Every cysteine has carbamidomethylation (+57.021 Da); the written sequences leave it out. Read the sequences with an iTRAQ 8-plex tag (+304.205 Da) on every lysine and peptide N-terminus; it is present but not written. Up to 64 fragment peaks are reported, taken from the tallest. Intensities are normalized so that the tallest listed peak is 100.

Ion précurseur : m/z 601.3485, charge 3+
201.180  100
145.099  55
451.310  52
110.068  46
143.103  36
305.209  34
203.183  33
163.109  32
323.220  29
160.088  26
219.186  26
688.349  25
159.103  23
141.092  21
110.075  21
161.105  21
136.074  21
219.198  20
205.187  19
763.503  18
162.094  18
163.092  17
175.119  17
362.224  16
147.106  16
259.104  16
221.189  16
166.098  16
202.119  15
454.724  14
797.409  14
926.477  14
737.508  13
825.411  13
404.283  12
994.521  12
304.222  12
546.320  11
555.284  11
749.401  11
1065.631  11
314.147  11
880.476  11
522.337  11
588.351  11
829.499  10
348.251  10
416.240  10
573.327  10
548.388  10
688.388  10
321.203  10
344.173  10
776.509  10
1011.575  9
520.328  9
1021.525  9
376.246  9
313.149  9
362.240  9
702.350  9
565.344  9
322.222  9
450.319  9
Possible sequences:
1. GPNDHTIAQIK - 0.90
Chemical formula: C65[13C]14H132N22[15N]2O23
Monoisotopic mass: 1801.0308 Da
Precursor mass error: -3.9 ppm
Matched intensity: 17%
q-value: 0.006
From protein: T-complex protein 1 subunit zeta (Ahy_A04g017088, A0A445D9Y2)
Organism: Arachis hypogaea
Measured neutral mass: 1801.024 Da
Labelled peaks:
305.209 cleaved tag
362.240 b1
451.310 y1
454.724 b6-H2O(2+)
573.327 b3
688.349 b4
763.503 y4
825.411 b5
926.477 b6
1021.525 b7-H2O

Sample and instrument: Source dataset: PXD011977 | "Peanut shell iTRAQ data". Origin (species): Arachis hypogaea. Conditions of this sample: run type: fraction series; material: shell; extract: high-pH reversed-phase peptide fraction; itraq channels: mixed treatment conditions. The sample was digested using trypsin. MS instrument: TripleTOF 5600.